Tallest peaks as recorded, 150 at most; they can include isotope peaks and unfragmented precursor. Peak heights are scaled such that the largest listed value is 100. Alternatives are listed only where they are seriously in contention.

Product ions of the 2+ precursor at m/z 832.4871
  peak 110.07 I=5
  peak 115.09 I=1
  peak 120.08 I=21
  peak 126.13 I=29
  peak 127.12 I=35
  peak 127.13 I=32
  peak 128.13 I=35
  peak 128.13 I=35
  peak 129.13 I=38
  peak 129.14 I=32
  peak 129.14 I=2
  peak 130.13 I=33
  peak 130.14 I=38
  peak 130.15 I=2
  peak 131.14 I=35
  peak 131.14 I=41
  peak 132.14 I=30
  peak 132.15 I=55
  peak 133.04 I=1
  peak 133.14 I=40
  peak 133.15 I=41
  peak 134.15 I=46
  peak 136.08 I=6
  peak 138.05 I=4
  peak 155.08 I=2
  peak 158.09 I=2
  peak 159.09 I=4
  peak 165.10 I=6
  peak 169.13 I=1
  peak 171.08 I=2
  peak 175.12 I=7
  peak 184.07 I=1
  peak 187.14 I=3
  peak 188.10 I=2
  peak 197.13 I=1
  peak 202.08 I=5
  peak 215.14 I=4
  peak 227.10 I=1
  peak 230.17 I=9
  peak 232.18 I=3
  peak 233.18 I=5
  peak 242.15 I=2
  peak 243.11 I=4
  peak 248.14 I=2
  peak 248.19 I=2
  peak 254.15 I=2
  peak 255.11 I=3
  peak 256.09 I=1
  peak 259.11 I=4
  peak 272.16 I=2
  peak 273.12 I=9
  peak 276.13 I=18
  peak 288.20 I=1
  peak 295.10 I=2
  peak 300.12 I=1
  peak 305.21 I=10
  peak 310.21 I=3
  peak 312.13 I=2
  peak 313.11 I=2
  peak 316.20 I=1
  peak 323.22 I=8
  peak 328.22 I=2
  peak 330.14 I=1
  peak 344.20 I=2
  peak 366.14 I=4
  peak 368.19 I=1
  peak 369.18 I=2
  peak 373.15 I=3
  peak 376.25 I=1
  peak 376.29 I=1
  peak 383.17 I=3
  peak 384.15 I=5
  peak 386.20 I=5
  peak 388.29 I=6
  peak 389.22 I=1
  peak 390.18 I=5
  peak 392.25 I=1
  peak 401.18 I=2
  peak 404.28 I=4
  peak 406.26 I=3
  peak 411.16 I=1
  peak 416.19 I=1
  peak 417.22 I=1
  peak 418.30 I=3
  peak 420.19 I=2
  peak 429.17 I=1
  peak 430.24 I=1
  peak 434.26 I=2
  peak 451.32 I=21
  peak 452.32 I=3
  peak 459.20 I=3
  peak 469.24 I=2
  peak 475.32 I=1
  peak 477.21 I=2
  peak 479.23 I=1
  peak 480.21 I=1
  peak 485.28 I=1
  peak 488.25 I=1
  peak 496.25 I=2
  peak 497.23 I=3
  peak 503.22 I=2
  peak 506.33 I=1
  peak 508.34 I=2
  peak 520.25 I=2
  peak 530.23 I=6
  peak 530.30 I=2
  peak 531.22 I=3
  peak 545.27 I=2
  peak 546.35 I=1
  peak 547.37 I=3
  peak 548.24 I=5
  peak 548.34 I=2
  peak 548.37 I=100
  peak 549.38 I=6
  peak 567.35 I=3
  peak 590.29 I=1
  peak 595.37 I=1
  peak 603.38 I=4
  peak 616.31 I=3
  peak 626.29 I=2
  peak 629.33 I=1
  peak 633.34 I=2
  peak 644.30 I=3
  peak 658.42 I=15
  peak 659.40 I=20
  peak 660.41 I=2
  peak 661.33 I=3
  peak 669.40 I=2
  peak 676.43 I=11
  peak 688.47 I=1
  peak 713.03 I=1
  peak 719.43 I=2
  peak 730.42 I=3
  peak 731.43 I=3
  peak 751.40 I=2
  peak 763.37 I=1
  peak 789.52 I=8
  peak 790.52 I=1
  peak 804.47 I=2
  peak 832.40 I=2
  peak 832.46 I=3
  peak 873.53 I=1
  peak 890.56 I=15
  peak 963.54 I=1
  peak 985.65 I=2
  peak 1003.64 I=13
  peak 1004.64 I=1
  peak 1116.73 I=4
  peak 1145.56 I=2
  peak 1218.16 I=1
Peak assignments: 451.32: y1 +K[TMTpro] | 548.37: y2 +P | 676.43: y3 +Q | 789.52: y4 +I | 890.56: y5 +T | 1003.64: y6 +L | 1116.73: y7 +I | 276.13: b2 +FQ | 390.18: b3 +N | 477.21: b4 +S | 548.24: b5 +A | 661.33: b6 +I | 658.42: y3-H2O | 659.40: y3-NH3 | 873.53: y5-NH3 | 259.11: b2-NH3 | 373.15: b3-NH3 | 459.20: b4-H2O | 530.23: b5-H2O | 531.22: b5-NH3 | 644.30: b6-NH3 | 248.14: a2 | 520.25: a5 | 633.34: a6 | 184.07: NS-H2O internal | 187.14: LT-CO internal | 197.13: LT-H2O internal | 202.08: NS internal | 215.14: LT internal | 242.15: IQ internal | 243.11: QN internal | 254.15: SAI-H2O internal | 255.11: NSA-H2O internal | 272.16: SAI internal | 273.12: NSA internal | 310.21: ILT-H2O internal | 312.13: QNS-H2O internal | 328.22: ILT internal | 330.14: QNS internal | 386.20: NSAI internal | 401.18: QNSA internal | 120.08: immonium F | 305.21: tag ion | 126.13: reporter ion | 127.12: reporter ion | 127.13: reporter ion | 128.13: reporter ion | 128.13: reporter ion | 129.13: reporter ion | 129.14: reporter ion | 129.14: reporter ion | 130.13: reporter ion | 130.14: reporter ion | 130.15: reporter ion | 131.14: reporter ion | 131.14: reporter ion | 132.14: reporter ion | 132.15: reporter ion | 133.14: reporter ion | 133.15: reporter ion | 134.15: reporter ion | 452.32: y1 M+1 | 549.38: y2 M+1 | 660.41: y3-NH3 M+1 | 790.52: y4 M+1 | 1004.64: y6 M+1
Best match: FQNSAILTIQPK[TMTpro]
Confidence in the match: 99%
Modified residues: a TMTpro tag on K12
Matched intensity: 83%
Species: Homo sapiens
Order taken from the database: F1-Q2

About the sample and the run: The sample was sourced from Homo sapiens. Protease: trypsin. MS instrument: Orbitrap Exploris 480 | fragmentation: HCD.